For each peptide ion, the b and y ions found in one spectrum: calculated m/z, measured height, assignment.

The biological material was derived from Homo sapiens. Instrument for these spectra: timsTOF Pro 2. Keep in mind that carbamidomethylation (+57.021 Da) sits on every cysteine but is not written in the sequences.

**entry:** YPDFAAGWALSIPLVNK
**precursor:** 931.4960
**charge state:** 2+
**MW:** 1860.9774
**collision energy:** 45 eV
m/z (Th) | Abundance | ion
261.123 | 999 | b2+
261.156 | 516 | y2+
360.224 | 816 | y3+
376.150 | 777 | b3+
473.308 | 797 | y4+
523.219 | 300 | b4+
570.361 | 575 | y5+
594.256 | 607 | b5+
665.293 | 725 | b6+
683.445 | 536 | y6+
722.314 | 483 | b7+
770.477 | 679 | y7+
883.561 | 248 | y8+
908.394 | 366 | b8+
954.598 | 718 | y9+
979.431 | 823 | b9+
1092.515 | 405 | b10+
1140.678 | 313 | y10+
1179.547 | 418 | b11+
1197.699 | 450 | y11+
1268.736 | 287 | y12+
1292.631 | 281 | b12+
1339.773 | 509 | y13+
1601.869 | 150 | y15+
END

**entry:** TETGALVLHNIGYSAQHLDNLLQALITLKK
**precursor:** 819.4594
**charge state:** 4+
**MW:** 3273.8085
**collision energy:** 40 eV
m/z (Th) | Abundance | ion
231.098 | 482 | b2+
332.145 | 768 | b3+
358.257 | 679 | y6++
457.805 | 931 | y8++
460.204 | 428 | b5+
489.340 | 999 | y4+
514.347 | 510 | y9++
518.775 | 679 | b10++
573.288 | 496 | b6+
602.424 | 340 | y5+
672.356 | 435 | b7+
715.508 | 435 | y6+
785.440 | 455 | b8+
786.545 | 523 | y7+
810.496 | 693 | y14++
874.525 | 285 | y15++
896.952 | 476 | b17++
910.044 | 374 | y16++
914.603 | 415 | y8+
953.495 | 619 | b18++
1027.687 | 489 | y9+
1036.542 | 285 | b10+
1063.602 | 380 | y19++
1068.029 | 578 | b20++
1124.572 | 877 | b21++
1140.771 | 251 | y10+
1177.166 | 496 | y21++
1181.114 | 380 | b22++
1245.695 | 360 | y22++
1254.814 | 442 | y11+
1564.859 | 632 | b29++
END

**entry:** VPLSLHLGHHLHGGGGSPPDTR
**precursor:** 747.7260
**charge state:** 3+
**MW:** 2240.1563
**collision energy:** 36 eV
m/z (Th) | Abundance | ion
519.242 | 496 | y11++
575.784 | 469 | y12++
602.851 | 775 | b11++
671.381 | 754 | b12++
699.891 | 999 | b13++
729.353 | 550 | y7+
817.493 | 313 | b8+
843.396 | 184 | y9+
866.425 | 775 | y17++
900.417 | 299 | y10+
983.506 | 768 | b20++
1037.476 | 238 | y11+
1071.551 | 503 | y21++
1204.695 | 387 | b11+
END

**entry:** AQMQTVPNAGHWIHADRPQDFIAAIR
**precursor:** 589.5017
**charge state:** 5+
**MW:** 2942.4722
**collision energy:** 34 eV
m/z (Th) | Abundance | ion
359.240 | 674 | y3+
560.250 | 711 | b5+
593.838 | 462 | y10++
686.870 | 741 | y12++
690.430 | 643 | y6+
755.400 | 174 | y13++
805.457 | 318 | y7+
811.942 | 999 | y14++
904.981 | 553 | y15++
933.515 | 447 | y8+
1005.989 | 469 | b18++
1030.568 | 431 | y9+
1143.088 | 757 | y20++
END

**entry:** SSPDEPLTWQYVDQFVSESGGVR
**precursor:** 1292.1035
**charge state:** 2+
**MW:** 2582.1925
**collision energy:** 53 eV
m/z (Th) | Abundance | ion
475.262 | 789 | y5+
604.305 | 715 | y6+
691.337 | 631 | y7+
726.330 | 810 | b7+
790.405 | 999 | y8+
827.378 | 526 | b8+
1141.516 | 358 | b10+
1180.559 | 589 | y11+
1304.579 | 736 | b11+
1403.648 | 400 | b12+
1570.750 | 768 | y14+
END

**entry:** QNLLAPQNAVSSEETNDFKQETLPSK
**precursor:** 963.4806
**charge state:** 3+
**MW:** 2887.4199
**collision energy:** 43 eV
m/z (Th) | Abundance | ion
331.198 | 412 | y3+
356.193 | 494 | b3+
469.277 | 325 | b4+
540.314 | 668 | b5+
674.372 | 378 | y6+
704.359 | 459 | y12++
802.430 | 470 | y7+
920.434 | 534 | y16++
969.968 | 389 | y17++
1005.487 | 331 | y18++
1062.508 | 296 | y19++
1172.556 | 52 | b21++
1175.064 | 999 | y21++
1210.582 | 349 | y22++
1267.125 | 378 | y23++
1323.667 | 511 | y24++
END

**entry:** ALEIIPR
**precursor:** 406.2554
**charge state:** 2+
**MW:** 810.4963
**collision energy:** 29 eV
m/z (Th) | Abundance | ion
272.172 | 417 | y2+
314.171 | 245 | b3+
385.256 | 335 | y3+
498.340 | 690 | y4+
627.382 | 999 | y5+
740.466 | 121 | y6+
END